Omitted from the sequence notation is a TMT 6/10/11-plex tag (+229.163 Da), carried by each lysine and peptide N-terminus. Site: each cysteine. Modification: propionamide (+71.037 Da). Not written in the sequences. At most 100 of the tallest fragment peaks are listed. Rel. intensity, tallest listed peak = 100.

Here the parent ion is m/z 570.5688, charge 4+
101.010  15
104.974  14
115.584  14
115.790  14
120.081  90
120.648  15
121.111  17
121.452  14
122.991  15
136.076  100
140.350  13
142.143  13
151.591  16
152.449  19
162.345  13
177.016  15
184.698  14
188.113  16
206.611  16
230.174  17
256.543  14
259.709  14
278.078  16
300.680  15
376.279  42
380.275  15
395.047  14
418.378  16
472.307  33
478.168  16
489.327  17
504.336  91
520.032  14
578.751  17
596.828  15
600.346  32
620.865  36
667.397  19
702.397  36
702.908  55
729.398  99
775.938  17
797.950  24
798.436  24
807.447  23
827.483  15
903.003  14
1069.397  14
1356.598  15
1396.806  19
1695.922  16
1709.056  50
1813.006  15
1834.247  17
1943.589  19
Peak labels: 376.279 y1; 504.336 y2; 667.397 y3; 620.865 y6++; 702.397 y7++; 775.938 y8++; 600.346 b3; 729.398 b4; 1396.806 b7; 798.436 b9-NH3++; 120.081 F immonium; 136.076 Y immonium
Peptide matches:
* ELQEFYKDTYQK: 99%
PTMs: only the fixed ones
Theoretical neutral mass: 2278.2454 Da
Precursor error: +0.3 ppm
Backbone bonds with an ion: 8 of 11
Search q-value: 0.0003
Protein: CD9 antigen (Cd9, P40240)
Taxon: Mus musculus
Order taken from the database: E1-Q3, D8-T9

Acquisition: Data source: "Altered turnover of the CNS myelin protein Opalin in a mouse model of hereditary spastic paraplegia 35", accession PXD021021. In terms of species, the sample is from Mus musculus. The sample: material: brain myelin; mixed conditions: wild type and FA2H knockout at 6, 13 and 17 months. Enzyme used for proteolysis: trypsin. Source instrument: LTQ Orbitrap Velos. Note that fragments of known charge are reported as if singly charged.